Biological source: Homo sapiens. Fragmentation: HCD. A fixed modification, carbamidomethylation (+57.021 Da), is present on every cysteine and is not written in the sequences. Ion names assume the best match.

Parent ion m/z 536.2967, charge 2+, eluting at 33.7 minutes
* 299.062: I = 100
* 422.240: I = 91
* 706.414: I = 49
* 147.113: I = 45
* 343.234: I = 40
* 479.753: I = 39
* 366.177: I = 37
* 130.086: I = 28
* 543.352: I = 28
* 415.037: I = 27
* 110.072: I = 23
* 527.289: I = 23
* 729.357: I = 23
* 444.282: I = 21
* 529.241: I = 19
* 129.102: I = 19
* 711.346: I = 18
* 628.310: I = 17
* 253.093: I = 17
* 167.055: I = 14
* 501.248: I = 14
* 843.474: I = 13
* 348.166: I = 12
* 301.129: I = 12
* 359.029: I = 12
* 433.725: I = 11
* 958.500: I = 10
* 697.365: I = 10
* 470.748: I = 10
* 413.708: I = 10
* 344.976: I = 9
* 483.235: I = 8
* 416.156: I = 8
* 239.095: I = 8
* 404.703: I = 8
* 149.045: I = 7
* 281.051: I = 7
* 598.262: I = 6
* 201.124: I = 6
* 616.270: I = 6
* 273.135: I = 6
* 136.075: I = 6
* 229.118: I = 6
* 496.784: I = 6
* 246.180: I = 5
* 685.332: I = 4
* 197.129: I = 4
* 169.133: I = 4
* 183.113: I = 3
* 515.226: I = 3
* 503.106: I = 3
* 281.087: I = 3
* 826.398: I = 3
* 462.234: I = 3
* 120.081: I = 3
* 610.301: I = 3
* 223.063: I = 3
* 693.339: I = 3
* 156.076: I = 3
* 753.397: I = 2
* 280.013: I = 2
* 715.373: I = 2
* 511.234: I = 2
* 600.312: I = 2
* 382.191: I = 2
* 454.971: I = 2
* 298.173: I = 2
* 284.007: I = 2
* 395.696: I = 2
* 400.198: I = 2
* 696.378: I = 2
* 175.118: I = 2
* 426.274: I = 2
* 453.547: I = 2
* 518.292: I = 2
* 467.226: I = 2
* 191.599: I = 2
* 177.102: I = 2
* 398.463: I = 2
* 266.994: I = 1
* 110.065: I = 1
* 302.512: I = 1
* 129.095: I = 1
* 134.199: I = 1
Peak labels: y1 at 147.11, y2 at 246.18, y3 at 343.23, y4 at 444.28, y5 at 543.35, y6 at 706.41, y7 at 843.47, y7^2 at 422.24, y8 at 958.50, y8^2 at 479.75, b2 at 229.12, b3 at 366.18, b4 at 529.24, b5 at 628.31, b6 at 729.36, b7^2 at 413.71, y1-18 at 129.10, y1-17 at 130.09, y4-18 at 426.27, y8-18^2 at 470.75, b3-18 at 348.17, b4-18 at 511.23, b5-18 at 610.30, b6-18 at 711.35, b7-18^2 at 404.70, a2 at 201.12, a4 at 501.25, a5 at 600.31, precursor-18^2 at 527.29, PV-28 internal at 169.13, PV internal at 197.13, DH internal at 253.09, HY-28 internal at 273.14, HY internal at 301.13, HYV internal at 400.20, DHY internal at 416.16, DHYV internal at 515.23, Imm-H at 110.07, Imm-Y at 136.08
Proposed peptide: IDHYVTPVK, probability 0.99
Molecular formula: C50H78N12O14 | Share of listed intensity explained: 70% | Bonds covered: 8 of 8 | Protein: Large ribosomal subunit protein uL16m (MRPL16, Q9NX20) | Protein's organism: Homo sapiens | Observed mass: 1070.579 Da | Order taken from the database: none